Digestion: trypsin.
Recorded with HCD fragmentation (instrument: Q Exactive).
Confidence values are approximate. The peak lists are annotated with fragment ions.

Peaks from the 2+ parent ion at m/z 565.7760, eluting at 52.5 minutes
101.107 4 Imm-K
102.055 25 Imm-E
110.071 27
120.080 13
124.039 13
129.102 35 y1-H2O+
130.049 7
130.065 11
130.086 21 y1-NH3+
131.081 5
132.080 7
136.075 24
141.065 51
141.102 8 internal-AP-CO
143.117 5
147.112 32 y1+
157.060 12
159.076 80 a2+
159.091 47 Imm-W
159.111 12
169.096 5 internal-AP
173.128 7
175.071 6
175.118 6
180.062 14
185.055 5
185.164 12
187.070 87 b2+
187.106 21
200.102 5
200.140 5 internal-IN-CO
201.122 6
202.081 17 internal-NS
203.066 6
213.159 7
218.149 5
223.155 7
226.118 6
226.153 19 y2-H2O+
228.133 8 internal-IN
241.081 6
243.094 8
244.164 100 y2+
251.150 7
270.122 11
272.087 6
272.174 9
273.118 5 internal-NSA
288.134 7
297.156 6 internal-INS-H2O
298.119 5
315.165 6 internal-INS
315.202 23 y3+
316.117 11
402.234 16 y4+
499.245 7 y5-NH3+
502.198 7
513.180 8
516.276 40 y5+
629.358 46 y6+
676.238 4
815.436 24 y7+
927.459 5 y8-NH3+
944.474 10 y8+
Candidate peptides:
1. GEEWINSAPK: firm
Formula: C50H75N13O17; Calculated monoisotopic mass: 1129.5404 Da; Precursor error: -2.6 ppm; Bond coverage: 8 of 9; Order taken from the database: G1-E2